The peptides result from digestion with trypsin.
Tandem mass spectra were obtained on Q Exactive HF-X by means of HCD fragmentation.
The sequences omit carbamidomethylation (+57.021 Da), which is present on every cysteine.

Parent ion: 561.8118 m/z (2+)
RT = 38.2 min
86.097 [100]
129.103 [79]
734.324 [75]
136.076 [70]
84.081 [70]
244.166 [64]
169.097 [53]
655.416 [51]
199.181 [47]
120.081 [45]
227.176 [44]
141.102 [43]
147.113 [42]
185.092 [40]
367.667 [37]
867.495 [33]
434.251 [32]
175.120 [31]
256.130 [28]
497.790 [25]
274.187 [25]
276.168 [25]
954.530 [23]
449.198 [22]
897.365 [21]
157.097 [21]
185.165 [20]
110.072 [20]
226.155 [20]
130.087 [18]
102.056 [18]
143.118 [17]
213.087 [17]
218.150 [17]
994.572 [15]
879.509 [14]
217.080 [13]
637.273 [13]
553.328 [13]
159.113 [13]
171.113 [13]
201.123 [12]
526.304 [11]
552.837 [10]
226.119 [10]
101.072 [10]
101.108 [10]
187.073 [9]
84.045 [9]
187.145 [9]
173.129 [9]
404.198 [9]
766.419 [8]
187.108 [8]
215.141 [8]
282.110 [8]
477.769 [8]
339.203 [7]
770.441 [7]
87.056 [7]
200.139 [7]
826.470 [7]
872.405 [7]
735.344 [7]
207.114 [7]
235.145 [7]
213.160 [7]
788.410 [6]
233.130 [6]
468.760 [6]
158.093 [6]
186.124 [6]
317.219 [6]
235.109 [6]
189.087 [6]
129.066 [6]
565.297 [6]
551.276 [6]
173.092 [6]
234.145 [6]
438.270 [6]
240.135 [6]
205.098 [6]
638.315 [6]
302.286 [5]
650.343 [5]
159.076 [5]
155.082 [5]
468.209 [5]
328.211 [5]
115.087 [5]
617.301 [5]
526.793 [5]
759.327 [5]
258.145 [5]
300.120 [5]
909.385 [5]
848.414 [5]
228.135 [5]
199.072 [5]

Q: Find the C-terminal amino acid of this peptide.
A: K (lysine).

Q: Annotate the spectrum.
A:
mz,ion
84.045,Q-NH3 immonium
84.081,K-NH3 immonium
86.097,L/I immonium
101.072,Q immonium
101.108,K immonium
129.103,y1-H2O
130.087,y1-NH3
141.102,a2
147.113,y1
169.097,b2
200.139,y2-H2O
201.123,y2-NH3
218.150,y2
228.135,a3
256.130,b3
282.110,internal SPD-H2O
300.120,internal SPD
317.219,y3
328.211,y6++
339.203,internal PQL
434.251,y8++
438.270,internal PQLV
468.209,b5
468.760,y9-H2O++
477.769,y9++
655.416,y6
770.441,y7
867.495,y8
954.530,y9

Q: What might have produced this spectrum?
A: APSPDPQLVAK [confident, 99%]

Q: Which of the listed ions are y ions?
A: y1, y2, y3, y6, y7, y8 and y9.

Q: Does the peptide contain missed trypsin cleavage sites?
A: None were missed.

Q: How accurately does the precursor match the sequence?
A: Calculated m/z: 561.8113; error: +0.9 ppm.

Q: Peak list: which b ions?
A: b2, b3 and b5.